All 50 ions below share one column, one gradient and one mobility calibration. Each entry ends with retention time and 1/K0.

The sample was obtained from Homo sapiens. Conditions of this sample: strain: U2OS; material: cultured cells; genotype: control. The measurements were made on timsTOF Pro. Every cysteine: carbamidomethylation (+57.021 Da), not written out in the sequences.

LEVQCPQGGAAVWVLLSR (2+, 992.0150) RT 31.2 min; 1/K0 = 1.169
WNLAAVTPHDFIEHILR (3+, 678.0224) RT 32.9 min; 1/K0 = 0.920
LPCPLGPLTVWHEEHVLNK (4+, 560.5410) RT 25.4 min; 1/K0 = 0.862
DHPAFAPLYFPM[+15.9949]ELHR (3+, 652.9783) RT 24.7 min; 1/K0 = 0.947
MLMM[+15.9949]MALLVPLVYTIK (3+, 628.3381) RT 45.1 min; 1/K0 = 0.932
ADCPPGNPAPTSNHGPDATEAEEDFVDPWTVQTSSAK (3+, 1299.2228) RT 23.5 min; 1/K0 = 1.127
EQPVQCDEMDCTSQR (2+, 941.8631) RT 8.8 min; 1/K0 = 1.088
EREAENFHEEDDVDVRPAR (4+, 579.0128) RT 10.1 min; 1/K0 = 0.879
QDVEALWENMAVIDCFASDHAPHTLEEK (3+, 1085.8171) RT 33.4 min; 1/K0 = 1.100
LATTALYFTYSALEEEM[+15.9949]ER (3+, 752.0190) RT 30.5 min; 1/K0 = 1.005
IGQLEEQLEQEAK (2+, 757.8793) RT 17.9 min; 1/K0 = 1.050
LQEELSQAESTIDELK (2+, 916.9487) RT 23.2 min; 1/K0 = 1.125
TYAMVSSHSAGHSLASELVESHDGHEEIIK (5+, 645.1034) RT 18.7 min; 1/K0 = 0.928
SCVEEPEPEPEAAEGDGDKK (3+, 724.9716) RT 9.1 min; 1/K0 = 0.960
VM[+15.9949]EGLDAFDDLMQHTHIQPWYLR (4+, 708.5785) RT 33.0 min; 1/K0 = 0.917
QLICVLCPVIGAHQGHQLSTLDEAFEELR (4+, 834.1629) RT 32.2 min; 1/K0 = 1.014
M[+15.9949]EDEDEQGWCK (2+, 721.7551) RT 7.1 min; 1/K0 = 0.955
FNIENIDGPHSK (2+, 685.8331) RT 14.8 min; 1/K0 = 0.997
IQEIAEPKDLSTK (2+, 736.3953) RT 16.8 min; 1/K0 = 1.017
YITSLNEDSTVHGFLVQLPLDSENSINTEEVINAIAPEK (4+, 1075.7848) RT 37.2 min; 1/K0 = 1.137
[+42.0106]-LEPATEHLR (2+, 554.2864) RT 14.8 min; 1/K0 = 0.901
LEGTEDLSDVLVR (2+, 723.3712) RT 21.9 min; 1/K0 = 1.010
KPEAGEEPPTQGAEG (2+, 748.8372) RT 5.6 min; 1/K0 = 0.971
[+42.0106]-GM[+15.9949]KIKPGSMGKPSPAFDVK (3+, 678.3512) RT 29.6 min; 1/K0 = 0.947
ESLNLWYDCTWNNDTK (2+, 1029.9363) RT 25.0 min; 1/K0 = 1.173
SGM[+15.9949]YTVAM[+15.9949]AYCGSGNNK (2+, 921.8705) RT 11.1 min; 1/K0 = 1.086
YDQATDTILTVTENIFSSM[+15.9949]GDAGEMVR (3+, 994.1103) RT 38.1 min; 1/K0 = 1.041
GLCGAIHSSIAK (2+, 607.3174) RT 10.9 min; 1/K0 = 0.951
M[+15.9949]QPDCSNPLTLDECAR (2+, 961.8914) RT 16.4 min; 1/K0 = 1.124
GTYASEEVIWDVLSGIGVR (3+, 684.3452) RT 40.1 min; 1/K0 = 0.937
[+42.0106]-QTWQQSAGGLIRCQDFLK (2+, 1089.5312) RT 25.4 min; 1/K0 = 1.217
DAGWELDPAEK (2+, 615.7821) RT 13.7 min; 1/K0 = 0.962
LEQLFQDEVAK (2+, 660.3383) RT 18.2 min; 1/K0 = 0.969
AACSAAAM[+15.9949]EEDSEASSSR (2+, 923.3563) RT 5.3 min; 1/K0 = 1.084
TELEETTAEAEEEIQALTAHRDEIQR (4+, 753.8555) RT 28.6 min; 1/K0 = 0.961
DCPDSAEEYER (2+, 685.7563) RT 7.0 min; 1/K0 = 0.941
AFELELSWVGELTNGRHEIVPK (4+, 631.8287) RT 31.9 min; 1/K0 = 0.895
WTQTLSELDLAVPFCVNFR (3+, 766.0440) RT 36.3 min; 1/K0 = 1.013
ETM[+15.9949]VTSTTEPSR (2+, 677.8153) RT 9.2 min; 1/K0 = 0.967
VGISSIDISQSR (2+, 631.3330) RT 17.2 min; 1/K0 = 0.928
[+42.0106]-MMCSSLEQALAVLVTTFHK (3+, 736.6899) RT 47.0 min; 1/K0 = 0.993
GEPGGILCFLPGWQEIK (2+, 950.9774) RT 35.3 min; 1/K0 = 1.120
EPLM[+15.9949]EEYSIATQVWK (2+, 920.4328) RT 25.2 min; 1/K0 = 1.112
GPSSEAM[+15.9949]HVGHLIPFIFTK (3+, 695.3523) RT 25.2 min; 1/K0 = 0.976
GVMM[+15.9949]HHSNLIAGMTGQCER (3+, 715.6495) RT 22.2 min; 1/K0 = 0.881
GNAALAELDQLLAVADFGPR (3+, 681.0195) RT 40.8 min; 1/K0 = 0.958
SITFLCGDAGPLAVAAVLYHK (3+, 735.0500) RT 34.9 min; 1/K0 = 1.032
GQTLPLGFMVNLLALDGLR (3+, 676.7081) RT 44.1 min; 1/K0 = 0.938
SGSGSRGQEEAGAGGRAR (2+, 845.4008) RT 10.5 min; 1/K0 = 1.075
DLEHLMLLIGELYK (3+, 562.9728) RT 42.1 min; 1/K0 = 0.858